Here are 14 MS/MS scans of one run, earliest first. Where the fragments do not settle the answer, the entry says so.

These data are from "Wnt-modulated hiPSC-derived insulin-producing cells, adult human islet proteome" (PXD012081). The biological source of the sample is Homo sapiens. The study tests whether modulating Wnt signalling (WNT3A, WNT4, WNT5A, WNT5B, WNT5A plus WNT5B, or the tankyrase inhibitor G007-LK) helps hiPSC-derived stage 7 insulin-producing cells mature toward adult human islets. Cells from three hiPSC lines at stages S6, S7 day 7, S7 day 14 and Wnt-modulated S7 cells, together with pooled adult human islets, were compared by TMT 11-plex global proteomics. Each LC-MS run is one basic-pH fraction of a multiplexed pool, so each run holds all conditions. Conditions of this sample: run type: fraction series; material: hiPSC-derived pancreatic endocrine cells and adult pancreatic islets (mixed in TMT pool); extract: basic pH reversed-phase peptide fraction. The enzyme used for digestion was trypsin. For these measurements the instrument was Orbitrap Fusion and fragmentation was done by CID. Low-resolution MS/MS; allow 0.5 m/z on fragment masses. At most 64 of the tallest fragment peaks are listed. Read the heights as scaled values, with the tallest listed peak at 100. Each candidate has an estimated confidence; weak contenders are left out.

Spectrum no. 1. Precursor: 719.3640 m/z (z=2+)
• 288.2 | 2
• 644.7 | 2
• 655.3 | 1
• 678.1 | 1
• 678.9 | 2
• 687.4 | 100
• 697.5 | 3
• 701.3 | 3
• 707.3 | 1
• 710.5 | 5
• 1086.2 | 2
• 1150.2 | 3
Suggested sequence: [+229.1629]-QM[+15.9949]TTQGEELR
Chance of being right: 60%
Alternative assignments: none of these (prob. 40%)
Peak annotations:
* 288.2 = y2
* 707.3 = b4
* 1150.2 = b8
* 710.5 = parent-H2O++

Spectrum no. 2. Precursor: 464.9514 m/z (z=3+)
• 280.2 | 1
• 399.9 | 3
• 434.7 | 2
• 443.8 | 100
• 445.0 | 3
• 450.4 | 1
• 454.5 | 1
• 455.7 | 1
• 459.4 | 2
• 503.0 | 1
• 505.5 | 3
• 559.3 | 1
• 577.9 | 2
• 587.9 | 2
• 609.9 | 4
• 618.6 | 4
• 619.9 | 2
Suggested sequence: [+229.1629]-K[+229.1629]M[+15.9949]GVNLTR
Chance of being right: 90%
Alternative assignments: none
Precursor error: -0.1 ppm; Intensity explained: 3%; Backbone bonds with an ion: 1 of 7
Peak annotations:
* 609.9 = b7++

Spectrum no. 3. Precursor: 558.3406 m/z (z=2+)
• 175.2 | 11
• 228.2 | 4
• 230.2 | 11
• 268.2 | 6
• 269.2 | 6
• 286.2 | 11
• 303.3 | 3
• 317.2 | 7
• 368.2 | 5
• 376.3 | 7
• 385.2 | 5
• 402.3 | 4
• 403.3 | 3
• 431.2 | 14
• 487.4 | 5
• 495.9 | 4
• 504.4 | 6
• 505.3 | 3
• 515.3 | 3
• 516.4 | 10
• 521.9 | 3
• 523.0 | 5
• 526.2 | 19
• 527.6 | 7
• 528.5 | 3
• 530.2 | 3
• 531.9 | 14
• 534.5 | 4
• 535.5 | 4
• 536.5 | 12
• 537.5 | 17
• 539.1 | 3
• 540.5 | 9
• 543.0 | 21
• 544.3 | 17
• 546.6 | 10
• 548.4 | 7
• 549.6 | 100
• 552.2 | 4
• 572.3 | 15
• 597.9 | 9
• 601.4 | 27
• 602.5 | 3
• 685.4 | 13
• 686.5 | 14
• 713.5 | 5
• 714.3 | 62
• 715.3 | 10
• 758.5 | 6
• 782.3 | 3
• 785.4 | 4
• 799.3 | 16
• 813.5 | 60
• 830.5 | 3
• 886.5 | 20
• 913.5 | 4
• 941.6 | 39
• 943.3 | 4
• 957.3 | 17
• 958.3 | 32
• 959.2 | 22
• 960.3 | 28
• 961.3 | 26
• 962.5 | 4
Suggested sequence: [+229.1629]-SNLGLVQR
Chance of being right: 99%
Alternative assignments: none
Precursor error: +0.4 ppm; Intensity explained: 54%; Backbone bonds with an ion: 7 of 7
Peak annotations:
* 175.2 = y1
* 303.3 = y2
* 402.3 = y3
* 515.3 = y4
* 572.3 = y5
* 685.4 = y6
* 799.3 = y7
* 317.2 = b1
* 431.2 = b2
* 544.3 = b3
* 601.4 = b4
* 714.3 = b5
* 813.5 = b6
* 941.6 = b7
* 286.2 = y2-NH3
* 385.2 = y3-NH3
* 526.2 = b3-H2O
* 516.4 = a3
* 549.6 = parent-H2O++
* 602.5 = b4 isotope
* 715.3 = b5 isotope

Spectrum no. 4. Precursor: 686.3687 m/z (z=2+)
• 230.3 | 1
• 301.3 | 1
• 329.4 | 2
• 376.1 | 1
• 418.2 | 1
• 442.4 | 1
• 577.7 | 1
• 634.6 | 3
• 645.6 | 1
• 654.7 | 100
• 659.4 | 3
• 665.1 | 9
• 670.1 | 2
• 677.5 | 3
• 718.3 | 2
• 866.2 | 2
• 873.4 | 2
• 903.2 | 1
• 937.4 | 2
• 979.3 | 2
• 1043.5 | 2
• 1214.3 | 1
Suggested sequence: [+229.1629]-VLM[+15.9949]YGQPYR
Chance of being right: 90%
Alternative assignments: none
Precursor error: +0.7 ppm; Intensity explained: 4%; Backbone bonds with an ion: 2 of 8
Peak annotations:
* 442.4 = b2
* 937.4 = b6
* 677.5 = parent-H2O++

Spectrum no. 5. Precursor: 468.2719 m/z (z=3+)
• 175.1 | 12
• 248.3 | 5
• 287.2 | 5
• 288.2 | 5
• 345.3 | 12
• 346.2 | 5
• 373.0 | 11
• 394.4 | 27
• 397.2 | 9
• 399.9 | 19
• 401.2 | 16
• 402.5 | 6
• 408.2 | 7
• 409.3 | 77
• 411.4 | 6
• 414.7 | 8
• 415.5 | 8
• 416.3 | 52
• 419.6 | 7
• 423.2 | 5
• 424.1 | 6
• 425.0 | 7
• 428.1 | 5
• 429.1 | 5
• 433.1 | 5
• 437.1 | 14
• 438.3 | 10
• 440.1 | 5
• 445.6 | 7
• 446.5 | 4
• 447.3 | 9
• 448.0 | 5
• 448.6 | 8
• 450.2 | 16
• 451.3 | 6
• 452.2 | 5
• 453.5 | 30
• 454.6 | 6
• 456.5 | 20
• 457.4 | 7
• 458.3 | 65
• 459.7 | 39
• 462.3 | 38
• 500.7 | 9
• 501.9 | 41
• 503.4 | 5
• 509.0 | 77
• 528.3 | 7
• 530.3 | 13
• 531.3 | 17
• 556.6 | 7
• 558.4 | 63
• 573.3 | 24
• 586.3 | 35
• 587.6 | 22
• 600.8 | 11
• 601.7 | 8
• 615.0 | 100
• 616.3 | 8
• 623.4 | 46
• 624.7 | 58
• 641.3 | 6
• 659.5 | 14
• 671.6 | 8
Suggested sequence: [+229.1629]-GPFGREELLR
Chance of being right: 99%
Alternative assignments: none
Precursor error: +0.5 ppm; Intensity explained: 30%; Backbone bonds with an ion: 8 of 9
Peak annotations:
* 175.1 = y1
* 401.2 = y3
* 530.3 = y4
* 659.5 = y5
* 408.2 = y6++
* 287.2 = b1
* 531.3 = b3
* 501.9 = b7++
* 558.4 = b8++
* 615.0 = b9++
* 503.4 = a3
* 373.0 = b5++ or y9+++
* 437.1 = y7++ or b6++
* 462.3 = parent-H2O+++

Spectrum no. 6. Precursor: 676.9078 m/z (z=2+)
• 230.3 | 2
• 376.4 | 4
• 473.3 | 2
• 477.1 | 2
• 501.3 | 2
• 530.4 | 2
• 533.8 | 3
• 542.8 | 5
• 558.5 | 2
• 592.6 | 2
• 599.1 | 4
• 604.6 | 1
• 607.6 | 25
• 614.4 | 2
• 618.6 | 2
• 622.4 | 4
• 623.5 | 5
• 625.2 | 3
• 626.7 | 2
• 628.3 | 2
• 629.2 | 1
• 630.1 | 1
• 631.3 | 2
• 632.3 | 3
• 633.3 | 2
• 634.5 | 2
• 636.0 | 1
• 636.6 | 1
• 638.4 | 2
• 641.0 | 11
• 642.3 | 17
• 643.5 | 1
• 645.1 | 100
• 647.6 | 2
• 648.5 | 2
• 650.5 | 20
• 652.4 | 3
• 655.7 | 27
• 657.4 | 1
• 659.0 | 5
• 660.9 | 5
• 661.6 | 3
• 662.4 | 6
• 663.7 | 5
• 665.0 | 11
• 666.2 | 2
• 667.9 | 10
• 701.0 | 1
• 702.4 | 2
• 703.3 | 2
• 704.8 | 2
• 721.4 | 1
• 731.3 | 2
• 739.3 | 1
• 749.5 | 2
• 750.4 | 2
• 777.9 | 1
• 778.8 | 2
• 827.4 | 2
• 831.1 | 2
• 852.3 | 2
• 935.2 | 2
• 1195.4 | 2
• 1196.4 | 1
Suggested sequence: [+229.1629]-ATVMVM[+15.9949]VK[+229.1629]
Chance of being right: 90%
Alternative assignments: none
Precursor error: +2.8 ppm; Intensity explained: 9%; Backbone bonds with an ion: 4 of 7
Peak annotations:
* 376.4 = y1
* 622.4 = y3
* 852.3 = y5
* 632.3 = b4
* 614.4 = b4-H2O
* 473.3 = a3
* 667.9 = parent-H2O++
* 633.3 = b4 isotope

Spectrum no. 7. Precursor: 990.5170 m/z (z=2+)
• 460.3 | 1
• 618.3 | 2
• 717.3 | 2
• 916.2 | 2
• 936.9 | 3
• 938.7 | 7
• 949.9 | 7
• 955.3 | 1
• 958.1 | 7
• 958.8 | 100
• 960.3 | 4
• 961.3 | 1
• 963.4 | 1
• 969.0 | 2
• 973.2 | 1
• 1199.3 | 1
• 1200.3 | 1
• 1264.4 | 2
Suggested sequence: [+229.1629]-TESAVSQM[+15.9949]QSVIELGR
Chance of being right: 60%
Alternative assignments: none of these (prob. 40%)
Peak annotations:
* 460.3 = b2
* 618.3 = b4

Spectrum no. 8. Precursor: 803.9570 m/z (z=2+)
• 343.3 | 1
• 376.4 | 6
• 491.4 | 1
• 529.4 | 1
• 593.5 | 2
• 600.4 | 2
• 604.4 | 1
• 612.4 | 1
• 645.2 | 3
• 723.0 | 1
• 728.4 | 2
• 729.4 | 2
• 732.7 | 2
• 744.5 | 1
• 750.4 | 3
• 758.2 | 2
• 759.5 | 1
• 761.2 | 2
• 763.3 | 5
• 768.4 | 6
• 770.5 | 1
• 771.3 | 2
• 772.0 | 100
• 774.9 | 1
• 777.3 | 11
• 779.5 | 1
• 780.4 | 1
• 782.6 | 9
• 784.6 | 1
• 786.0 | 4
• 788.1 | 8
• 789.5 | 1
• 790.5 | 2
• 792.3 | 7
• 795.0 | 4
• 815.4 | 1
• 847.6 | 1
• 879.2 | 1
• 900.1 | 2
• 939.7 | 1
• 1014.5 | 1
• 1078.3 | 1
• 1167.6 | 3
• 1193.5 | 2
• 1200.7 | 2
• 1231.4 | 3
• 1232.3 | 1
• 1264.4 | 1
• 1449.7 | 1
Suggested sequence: [+229.1629]-LWAQM[+15.9949]QIDK[+229.1629]
Chance of being right: 90%
Alternative assignments: none
Precursor error: +2.5 ppm; Intensity explained: 5%; Backbone bonds with an ion: 1 of 8
Peak annotations:
* 376.4 = y1
* 795.0 = parent-H2O++

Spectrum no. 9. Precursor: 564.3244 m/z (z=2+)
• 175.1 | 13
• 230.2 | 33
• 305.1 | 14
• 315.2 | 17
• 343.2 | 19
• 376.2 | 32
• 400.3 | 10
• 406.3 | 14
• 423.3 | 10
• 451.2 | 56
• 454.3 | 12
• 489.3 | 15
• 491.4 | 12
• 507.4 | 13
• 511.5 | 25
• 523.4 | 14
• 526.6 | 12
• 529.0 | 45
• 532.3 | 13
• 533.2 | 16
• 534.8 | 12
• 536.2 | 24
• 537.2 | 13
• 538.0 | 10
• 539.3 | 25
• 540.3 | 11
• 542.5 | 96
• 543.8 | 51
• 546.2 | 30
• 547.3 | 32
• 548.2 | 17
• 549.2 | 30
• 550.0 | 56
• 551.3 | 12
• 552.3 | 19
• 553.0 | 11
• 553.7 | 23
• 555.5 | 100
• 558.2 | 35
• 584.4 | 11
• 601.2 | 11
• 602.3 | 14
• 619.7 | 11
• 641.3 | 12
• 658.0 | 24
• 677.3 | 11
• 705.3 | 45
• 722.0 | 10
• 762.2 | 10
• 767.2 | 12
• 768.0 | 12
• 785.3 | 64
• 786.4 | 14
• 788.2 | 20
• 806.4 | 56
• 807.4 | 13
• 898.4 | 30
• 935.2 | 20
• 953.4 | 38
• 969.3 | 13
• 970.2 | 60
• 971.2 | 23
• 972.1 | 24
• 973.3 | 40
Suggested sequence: [+229.1629]-LGSAFTFR
Chance of being right: 99%
Alternative assignments: none
Precursor error: +0.4 ppm; Intensity explained: 29%; Backbone bonds with an ion: 7 of 7
Peak annotations:
* 175.1 = y1
* 423.3 = y3
* 641.3 = y5
* 785.3 = y7
* 343.2 = b1
* 400.3 = b2
* 558.2 = b4
* 705.3 = b5
* 806.4 = b6
* 953.4 = b7
* 305.1 = y2-NH3
* 315.2 = a1
* 555.5 = parent-H2O++
* 786.4 = y7 isotope
* 807.4 = b6 isotope

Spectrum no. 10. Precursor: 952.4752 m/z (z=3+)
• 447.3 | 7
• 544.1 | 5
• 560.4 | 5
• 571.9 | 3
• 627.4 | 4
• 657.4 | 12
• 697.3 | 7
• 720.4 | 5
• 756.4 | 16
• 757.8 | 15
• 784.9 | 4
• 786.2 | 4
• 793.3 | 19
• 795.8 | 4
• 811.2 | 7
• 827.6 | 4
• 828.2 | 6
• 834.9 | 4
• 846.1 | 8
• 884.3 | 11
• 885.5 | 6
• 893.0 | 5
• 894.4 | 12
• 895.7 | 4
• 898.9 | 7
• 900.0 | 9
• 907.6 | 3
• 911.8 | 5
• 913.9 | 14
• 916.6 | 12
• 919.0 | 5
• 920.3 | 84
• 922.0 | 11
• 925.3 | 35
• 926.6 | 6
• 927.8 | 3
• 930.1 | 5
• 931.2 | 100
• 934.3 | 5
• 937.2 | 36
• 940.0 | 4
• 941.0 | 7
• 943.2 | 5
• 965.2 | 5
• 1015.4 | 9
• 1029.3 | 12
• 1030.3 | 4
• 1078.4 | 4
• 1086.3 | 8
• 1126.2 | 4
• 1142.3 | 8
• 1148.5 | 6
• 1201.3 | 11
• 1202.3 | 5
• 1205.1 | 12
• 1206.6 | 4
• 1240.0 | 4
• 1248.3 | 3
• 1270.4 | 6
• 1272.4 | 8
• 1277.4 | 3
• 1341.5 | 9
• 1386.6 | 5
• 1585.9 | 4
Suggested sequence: [+229.1629]-ENALVQMADANQAQLAM[+15.9949]NHLSGQR
Chance of being right: 99%
Alternative assignments: none
Precursor error: +0.7 ppm; Intensity explained: 32%; Backbone bonds with an ion: 18 of 23
Peak annotations:
* 697.3 = y6
* 811.2 = y7
* 1029.3 = y9
* 1142.3 = y10
* 1270.4 = y11
* 1341.5 = y12
* 544.1 = b3
* 657.4 = b4
* 756.4 = b5
* 884.3 = b6
* 1015.4 = b7
* 1086.3 = b8
* 1201.3 = b9
* 1272.4 = b10
* 1386.6 = b11
* 757.8 = b12++
* 793.3 = b13++
* 913.9 = b15++
* 1148.5 = b19++
* 1205.1 = b20++
* 1248.3 = b21++
* 1030.3 = y9 isotope
* 1202.3 = b9 isotope

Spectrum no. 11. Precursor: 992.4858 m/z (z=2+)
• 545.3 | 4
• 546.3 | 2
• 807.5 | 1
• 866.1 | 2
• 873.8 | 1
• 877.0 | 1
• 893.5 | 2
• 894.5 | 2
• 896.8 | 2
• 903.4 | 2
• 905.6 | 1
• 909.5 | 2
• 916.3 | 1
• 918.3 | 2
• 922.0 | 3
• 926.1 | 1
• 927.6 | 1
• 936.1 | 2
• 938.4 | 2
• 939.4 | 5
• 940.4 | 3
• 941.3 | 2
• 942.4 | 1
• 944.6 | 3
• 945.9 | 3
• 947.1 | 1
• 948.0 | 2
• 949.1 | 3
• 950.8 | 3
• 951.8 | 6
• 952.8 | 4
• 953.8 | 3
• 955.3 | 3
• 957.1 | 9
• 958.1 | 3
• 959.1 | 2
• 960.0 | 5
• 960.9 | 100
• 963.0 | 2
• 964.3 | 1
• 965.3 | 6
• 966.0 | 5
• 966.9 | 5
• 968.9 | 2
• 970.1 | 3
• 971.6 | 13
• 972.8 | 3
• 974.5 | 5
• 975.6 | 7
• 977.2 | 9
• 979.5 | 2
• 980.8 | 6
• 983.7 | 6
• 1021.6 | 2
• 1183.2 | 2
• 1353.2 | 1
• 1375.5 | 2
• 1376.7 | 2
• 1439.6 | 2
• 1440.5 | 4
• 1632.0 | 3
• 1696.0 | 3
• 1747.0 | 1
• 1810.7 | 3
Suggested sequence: [+229.1629]-ISDFGQM[+15.9949]ASGLNIDDR
Chance of being right: 60%
Alternative assignments: none of these (prob. 40%)
Peak annotations:
* 960.9 = y9
* 545.3 = b3
* 546.3 = b3 isotope

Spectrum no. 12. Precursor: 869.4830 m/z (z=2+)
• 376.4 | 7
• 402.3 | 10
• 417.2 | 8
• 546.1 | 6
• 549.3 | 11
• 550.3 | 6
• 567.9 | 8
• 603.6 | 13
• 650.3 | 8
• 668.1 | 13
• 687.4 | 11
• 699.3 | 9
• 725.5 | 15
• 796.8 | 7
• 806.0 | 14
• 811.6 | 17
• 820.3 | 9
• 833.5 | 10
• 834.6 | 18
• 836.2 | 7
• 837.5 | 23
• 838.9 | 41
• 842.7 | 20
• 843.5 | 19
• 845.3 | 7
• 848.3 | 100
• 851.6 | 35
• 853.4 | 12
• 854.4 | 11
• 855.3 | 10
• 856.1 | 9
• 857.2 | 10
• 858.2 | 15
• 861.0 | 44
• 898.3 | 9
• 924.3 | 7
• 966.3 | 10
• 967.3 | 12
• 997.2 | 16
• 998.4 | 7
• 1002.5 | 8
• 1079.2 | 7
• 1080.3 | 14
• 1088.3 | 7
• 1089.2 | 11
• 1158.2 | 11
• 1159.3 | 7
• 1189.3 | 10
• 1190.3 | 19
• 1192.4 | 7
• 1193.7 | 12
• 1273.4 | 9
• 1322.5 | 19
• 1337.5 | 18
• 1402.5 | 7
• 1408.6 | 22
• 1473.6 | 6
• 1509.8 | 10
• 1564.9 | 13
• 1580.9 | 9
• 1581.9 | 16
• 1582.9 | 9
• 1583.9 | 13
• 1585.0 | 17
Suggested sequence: [+229.1629]-TAFTSTQLLELER
Chance of being right: 90%
Alternative assignments: none
Precursor error: +0.2 ppm; Intensity explained: 5%; Backbone bonds with an ion: 5 of 12
Peak annotations:
* 417.2 = y3
* 546.1 = y4
* 402.3 = b2
* 549.3 = b3
* 650.3 = b4

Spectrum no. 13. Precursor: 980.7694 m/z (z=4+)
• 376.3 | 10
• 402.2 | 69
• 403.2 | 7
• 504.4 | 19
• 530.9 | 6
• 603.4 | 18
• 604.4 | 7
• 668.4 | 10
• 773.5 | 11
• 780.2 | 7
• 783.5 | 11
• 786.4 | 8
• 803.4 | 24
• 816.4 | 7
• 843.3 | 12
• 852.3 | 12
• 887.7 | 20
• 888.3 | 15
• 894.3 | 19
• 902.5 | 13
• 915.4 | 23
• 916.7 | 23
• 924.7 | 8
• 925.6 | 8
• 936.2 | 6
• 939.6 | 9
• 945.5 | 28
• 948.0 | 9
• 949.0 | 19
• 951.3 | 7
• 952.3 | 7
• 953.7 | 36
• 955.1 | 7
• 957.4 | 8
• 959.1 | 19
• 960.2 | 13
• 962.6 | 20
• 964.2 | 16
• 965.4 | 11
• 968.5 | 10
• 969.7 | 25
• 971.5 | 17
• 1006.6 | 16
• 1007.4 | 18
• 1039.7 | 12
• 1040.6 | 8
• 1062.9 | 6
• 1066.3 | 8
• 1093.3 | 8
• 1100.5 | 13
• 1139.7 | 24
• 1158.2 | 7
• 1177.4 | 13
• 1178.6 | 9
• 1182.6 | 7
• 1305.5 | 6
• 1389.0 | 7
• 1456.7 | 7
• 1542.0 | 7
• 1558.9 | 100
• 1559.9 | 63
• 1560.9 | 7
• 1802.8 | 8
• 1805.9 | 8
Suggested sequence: [+229.1629]-K[+229.1629]TQEDTSSPLSAAGQPENM[+15.9949]DSQQLVSLVQK[+229.1629]
Chance of being right: 99%
Alternative assignments: none
Precursor error: +0.8 ppm; Intensity explained: 41%; Backbone bonds with an ion: 13 of 29
Peak annotations:
* 376.3 = y1
* 504.4 = y2
* 603.4 = y3
* 803.4 = y5
* 402.2 = y5++
* 902.5 = y6
* 816.4 = b3
* 945.5 = b4
* 530.9 = b5++
* 668.4 = b8++
* 773.5 = b10++
* 852.3 = b12++
* 916.7 = b14++
* 1389.0 = b22++
* 1558.9 = b25++
* 786.4 = y5-NH3
* 971.5 = b15-H2O++
* 1100.5 = y18-NH3++ or y18-H2O++
* 604.4 = y3 isotope

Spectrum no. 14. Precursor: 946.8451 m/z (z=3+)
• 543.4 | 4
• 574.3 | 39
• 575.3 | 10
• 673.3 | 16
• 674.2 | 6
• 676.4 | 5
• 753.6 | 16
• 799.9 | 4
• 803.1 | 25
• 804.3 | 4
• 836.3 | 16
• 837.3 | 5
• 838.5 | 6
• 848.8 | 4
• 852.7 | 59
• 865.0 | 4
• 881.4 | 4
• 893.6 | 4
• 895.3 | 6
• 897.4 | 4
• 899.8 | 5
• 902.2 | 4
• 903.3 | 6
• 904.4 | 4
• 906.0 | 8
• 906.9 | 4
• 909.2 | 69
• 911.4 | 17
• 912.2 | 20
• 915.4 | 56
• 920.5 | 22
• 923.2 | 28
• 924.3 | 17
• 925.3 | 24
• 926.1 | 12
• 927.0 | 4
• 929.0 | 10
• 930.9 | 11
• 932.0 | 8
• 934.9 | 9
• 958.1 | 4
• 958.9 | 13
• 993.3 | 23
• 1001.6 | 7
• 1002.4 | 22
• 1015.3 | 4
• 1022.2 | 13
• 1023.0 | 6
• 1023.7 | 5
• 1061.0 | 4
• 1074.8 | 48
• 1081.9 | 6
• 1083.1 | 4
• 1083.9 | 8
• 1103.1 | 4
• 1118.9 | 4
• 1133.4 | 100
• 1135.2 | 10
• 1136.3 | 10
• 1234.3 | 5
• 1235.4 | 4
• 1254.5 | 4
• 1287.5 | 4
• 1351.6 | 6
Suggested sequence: [+229.1629]-VHPIPLESGGSSDVVLVSYVPSSQR
Chance of being right: 90%
Alternative assignments: none
Precursor error: +0.3 ppm; Intensity explained: 61%; Backbone bonds with an ion: 9 of 24
Peak annotations:
* 574.3 = y5
* 673.3 = y6
* 836.3 = y7
* 923.2 = y8
* 1022.2 = y9
* 912.2 = y18++
* 1081.9 = y21++
* 676.4 = b4
* 753.6 = b13++
* 852.7 = b15++
* 909.2 = b16++
* 958.9 = b17++
* 1002.4 = b18++
* 1083.9 = b19++
* 1133.4 = b20++
* 1074.8 = b19-H2O++
* 803.1 = b14++ or y15-H2O++
* 575.3 = y5 isotope
* 674.2 = y6 isotope
* 837.3 = y7 isotope
* 924.3 = y8 isotope